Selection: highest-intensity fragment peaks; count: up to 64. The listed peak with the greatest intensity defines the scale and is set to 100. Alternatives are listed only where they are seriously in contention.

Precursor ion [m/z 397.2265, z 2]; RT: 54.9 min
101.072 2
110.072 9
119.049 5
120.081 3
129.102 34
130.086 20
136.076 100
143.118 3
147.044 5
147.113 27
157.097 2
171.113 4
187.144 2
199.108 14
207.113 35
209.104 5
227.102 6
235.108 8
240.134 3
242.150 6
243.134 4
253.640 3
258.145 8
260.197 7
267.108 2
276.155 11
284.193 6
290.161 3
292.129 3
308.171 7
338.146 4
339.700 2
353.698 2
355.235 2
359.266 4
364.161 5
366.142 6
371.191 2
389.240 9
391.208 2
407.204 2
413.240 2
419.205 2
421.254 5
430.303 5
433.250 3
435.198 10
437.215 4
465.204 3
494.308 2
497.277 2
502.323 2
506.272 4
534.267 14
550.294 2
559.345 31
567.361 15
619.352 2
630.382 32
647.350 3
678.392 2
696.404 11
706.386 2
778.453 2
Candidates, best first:
1) YAGLLEK (prob. 99%)
Molecular formula: C37H60N8O11; Calculated monoisotopic mass: 792.4382 Da; Intensity explained: 63%; Backbone bonds with an ion: 6 of 6; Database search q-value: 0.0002; Taxon: Homo sapiens; Observed mass: 792.438 Da; Residues the ladder does not order: none
Annotation: 129.102 = y1-H2O; 130.086 = y1-NH3; 136.076 = Y immonium; 143.118 = internal-GL-CO; 147.113 = y1; 171.113 = internal-GL; 207.113 = a2; 235.108 = b2; 242.150 = internal-AGL; 243.134 = internal-LE; 258.145 = y2-H2O; 276.155 = y2; 292.129 = b3; 355.235 = internal-AGLL; 389.240 = y3; 413.240 = internal-GLLE; 502.323 = y4; 559.345 = y5; 630.382 = y6

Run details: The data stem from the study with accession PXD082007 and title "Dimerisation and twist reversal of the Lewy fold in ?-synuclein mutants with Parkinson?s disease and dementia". Organism(s): Homo sapiens. The sample: material: brain; extract: sarkosyl-insoluble fraction; method: label-free LC-MS/MS, Q Exactive Plus. Protein digestion was performed with trypsin. Fragmentation used: HCD.